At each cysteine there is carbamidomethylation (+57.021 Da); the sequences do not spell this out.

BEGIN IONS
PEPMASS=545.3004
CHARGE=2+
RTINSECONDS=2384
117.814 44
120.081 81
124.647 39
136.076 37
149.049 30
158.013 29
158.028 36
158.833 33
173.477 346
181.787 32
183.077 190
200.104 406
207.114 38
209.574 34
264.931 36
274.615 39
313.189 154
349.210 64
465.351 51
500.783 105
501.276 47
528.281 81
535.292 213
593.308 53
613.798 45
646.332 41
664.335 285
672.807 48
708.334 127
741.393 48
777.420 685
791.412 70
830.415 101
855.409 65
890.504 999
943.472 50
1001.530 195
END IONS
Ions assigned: 349.210: y3, 535.292: y4, 664.335: y5, 777.420: y6, 890.504: y7, 200.104: b2, 313.189: b3, 741.393: b6, 646.332: y5-H2O, 1001.530: y8-NH3, 500.783: y8-H2O²⁺, 501.276: y8-NH3²⁺, 183.077: b2-NH3
Proposed sequence: AQILEWTTK
Assignment confidence: 0.99
Alternatives: none close
Modified residues: none | Monoisotopic mass: 1088.5866 Da | Mass error: -0.3 ppm | Cleavages seen: 5 of 8 | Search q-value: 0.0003 | From protein: Cofactor for methionyl-and glutamyl-tRNA synthetase (asc1, B6K1Z9) | Protein positions: 50-58 | Protein's organism: Schizosaccharomyces japonicus | Measured neutral mass: 1088.586 Da

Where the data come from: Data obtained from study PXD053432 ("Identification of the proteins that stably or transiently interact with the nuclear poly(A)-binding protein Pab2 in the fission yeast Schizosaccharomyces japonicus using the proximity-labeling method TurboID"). Taxon: Schizosaccharomyces japonicus. Recorded for this sample: material: vegetative cells; genotype: Pab2-TurboID fusion; treatment: bait: Pab2-TurboID proximity labeling; extract: streptavidin enrichment of biotinylated proteins. Digested with trypsin. Spectra from Orbitrap Fusion, fragmentation method HCD.